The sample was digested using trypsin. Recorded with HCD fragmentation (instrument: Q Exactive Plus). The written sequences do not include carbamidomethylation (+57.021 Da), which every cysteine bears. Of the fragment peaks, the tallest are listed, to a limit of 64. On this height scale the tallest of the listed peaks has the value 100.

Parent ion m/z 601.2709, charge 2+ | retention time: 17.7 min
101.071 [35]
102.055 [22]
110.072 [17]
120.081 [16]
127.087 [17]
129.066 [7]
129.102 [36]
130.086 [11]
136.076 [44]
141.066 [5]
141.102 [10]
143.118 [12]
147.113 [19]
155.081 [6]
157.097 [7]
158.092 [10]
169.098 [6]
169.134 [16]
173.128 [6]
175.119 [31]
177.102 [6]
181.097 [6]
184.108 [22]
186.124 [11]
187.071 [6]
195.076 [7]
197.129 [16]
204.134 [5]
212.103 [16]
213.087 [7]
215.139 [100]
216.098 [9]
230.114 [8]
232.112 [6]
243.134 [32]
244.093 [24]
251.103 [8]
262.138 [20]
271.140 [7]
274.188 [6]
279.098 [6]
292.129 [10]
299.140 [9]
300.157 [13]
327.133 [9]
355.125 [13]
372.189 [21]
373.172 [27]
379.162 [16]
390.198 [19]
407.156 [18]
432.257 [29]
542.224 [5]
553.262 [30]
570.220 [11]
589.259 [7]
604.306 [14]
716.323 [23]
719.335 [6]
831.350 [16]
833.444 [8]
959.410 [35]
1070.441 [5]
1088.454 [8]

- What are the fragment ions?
  m/z 101.07: Imm-Q
m/z 102.06: Imm-E
m/z 129.07: internal-GA
m/z 129.10: y1-H2O
m/z 130.09: y1-NH3
m/z 136.08: Imm-Y
m/z 147.11: y1
m/z 187.07: internal-EG
m/z 215.14: a2
m/z 216.10: internal-QD-CO
m/z 243.13: b2
m/z 244.09: internal-QD
m/z 251.10: internal-DY-CO
m/z 262.14: y2
m/z 279.10: internal-DY
m/z 292.13: internal-YQ
m/z 299.14: internal-YY-CO
m/z 300.16: b3
m/z 327.13: internal-YY
m/z 372.19: y3-H2O
m/z 373.17: y3-NH3
m/z 390.20: y3
m/z 407.16: internal-YQD
m/z 553.26: y4
m/z 570.22: internal-DYYQ
m/z 716.32: y5
m/z 831.35: y6
m/z 959.41: y8
m/z 1070.44: y9-H2O
m/z 1088.45: y9

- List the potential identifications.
  1. LEGADYYQDK [99%]

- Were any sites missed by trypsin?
  None present.

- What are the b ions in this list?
  b2 and b3.

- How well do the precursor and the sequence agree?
  That is an error of -2.2 ppm, since the calculated m/z is 601.2722.

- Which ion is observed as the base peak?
  Peak at m/z 215.139, assigned a2: the first 2 residues (LE), charge 1+, minus CO.